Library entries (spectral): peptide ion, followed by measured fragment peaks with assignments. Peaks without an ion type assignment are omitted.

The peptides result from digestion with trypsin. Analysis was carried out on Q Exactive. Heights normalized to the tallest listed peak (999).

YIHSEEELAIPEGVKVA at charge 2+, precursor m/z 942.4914
136.076 | 413 Y immonium
249.160 | 243 a2
284.124 | 850 int. PEG
285.191 | 89 int. GVK
317.218 | 592 y3
383.193 | 999 int. PEGV
384.259 | 181 int. GVKV
396.202 | 304 b3-H2O
414.213 | 873 b3
473.311 | 101 y5
501.245 | 194 b4
511.289 | 653 int. PEGVK
610.357 | 369 int. PEGVKV
630.290 | 158 b5
699.405 | 947 y7
759.330 | 207 b6
888.371 | 431 b7
973.464 | 97 a8
1001.455 | 386 b8
1044.496 | 94 a9
1054.485 | 125 b9-H2O
1072.494 | 923 b9
1185.582 | 326 b10
1470.763 | 92 y14
Match confidence: confident

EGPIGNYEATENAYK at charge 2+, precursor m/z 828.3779
129.102 | 999 y1-H2O
130.087 | 122 y1-NH3
136.076 | 361 Y immonium
147.113 | 248 y1
187.072 | 211 b2
266.113 | 795 b3-H2O
268.166 | 124 int. GPI
284.125 | 251 b3
310.177 | 252 y2
345.142 | 107 int. TEN
379.198 | 221 b4-H2O
381.215 | 197 y3
382.211 | 112 int. PIGN
416.178 | 113 int. ATEN
436.221 | 130 b5-H2O
495.257 | 369 y4
551.248 | 101 b6-NH3
624.297 | 197 y5
725.347 | 203 y6
796.383 | 373 y7
925.425 | 279 y8
1088.489 | 258 y9
1202.531 | 134 y10
1242.530 | 108 y11-NH3
1259.554 | 379 y11
Match confidence: confident